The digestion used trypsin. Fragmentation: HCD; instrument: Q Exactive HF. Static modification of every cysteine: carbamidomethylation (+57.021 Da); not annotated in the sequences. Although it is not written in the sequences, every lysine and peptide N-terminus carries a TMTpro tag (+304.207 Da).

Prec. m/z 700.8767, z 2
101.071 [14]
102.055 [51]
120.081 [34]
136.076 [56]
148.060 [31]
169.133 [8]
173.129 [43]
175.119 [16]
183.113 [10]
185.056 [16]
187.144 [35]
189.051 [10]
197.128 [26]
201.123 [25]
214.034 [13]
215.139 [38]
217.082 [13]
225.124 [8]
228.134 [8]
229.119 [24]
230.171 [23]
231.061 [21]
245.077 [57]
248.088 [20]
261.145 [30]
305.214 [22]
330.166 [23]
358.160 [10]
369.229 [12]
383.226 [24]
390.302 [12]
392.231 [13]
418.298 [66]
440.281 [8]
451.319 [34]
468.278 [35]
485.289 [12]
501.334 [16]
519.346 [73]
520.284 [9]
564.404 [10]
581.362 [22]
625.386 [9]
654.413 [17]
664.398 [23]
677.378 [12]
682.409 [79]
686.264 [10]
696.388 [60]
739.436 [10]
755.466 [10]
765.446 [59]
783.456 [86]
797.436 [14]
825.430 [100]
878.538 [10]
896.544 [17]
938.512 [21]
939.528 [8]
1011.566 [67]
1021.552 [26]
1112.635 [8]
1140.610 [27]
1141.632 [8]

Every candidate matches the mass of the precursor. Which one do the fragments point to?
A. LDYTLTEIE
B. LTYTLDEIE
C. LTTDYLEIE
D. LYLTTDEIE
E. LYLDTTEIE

LTYTLDEIE, listed as B. Matching b and y ions: 7 for A, 9 for B, 6 for C, 7 for D and 6 for E.

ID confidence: 0.99
Peak assignments:
  102.055 immonium E
  136.076 immonium Y
  148.060 y1
  261.145 y2
  305.214 cleaved tag
  330.166 TLD internal
  358.160 LDE internal
  390.302 a1
  418.298 b1
  501.334 b2-H2O
  519.346 b2
  654.413 a3
  664.398 b3-H2O
  682.409 b3
  755.466 a4
  765.446 b4-H2O
  783.456 b4
  878.538 b5-H2O
  896.544 b5
  1011.566 b6
  1140.610 b7